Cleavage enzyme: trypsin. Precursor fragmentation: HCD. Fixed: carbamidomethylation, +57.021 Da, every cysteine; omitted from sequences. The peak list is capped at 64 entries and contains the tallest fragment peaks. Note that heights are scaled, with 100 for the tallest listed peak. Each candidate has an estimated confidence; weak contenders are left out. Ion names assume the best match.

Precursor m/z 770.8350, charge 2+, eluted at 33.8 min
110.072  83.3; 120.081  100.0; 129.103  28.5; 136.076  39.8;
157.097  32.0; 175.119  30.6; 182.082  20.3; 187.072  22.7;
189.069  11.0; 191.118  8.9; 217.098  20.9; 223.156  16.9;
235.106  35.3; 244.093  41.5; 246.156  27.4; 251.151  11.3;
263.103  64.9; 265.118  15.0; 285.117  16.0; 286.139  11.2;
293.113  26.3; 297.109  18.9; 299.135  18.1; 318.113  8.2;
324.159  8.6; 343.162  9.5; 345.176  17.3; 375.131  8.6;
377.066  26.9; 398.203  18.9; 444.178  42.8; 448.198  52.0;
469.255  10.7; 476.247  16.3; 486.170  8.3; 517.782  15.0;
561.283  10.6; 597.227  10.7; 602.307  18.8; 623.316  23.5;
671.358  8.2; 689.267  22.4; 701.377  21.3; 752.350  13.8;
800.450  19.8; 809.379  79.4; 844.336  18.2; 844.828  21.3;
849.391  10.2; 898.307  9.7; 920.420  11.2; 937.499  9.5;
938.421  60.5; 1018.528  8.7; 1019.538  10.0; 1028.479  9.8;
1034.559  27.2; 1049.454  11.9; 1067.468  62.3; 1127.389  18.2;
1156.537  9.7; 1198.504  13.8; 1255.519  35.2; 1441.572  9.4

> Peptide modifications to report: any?
The answer is no.

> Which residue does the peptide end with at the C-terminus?
Arginine, symbol R.

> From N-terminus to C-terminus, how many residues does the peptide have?
A total of 14 residues.

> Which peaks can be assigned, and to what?
175.119	y(1) +R
246.156	y(2) +A
476.247	y(4) +TE
623.316	y(5) +F
752.350	y(6) +E
809.379	y(7) +G
938.421	y(8) +E
1067.468	y(9) +E
1198.504	y(10) +M
1255.519	y(11) +G
157.097	b(2) +VG
286.139	b(3) +E
343.162	b(4) +G
920.420	y(8)-H2O
1049.454	y(9)-H2O
129.103	a(2)
244.093	internal GEG
318.113	internal EGM
375.131	internal GEGM
120.081	F immonium

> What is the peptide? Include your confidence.
1) VGEGMEEGEFTEAR | secure, 99%

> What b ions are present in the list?
b2, b3 and b4.

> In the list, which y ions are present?
y1, y2, y4, y5, y6, y7, y8, y9, y10 and y11.

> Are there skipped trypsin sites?
No missed cleavages.

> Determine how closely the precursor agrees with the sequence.
Calc. m/z 770.8328, error +2.8 ppm.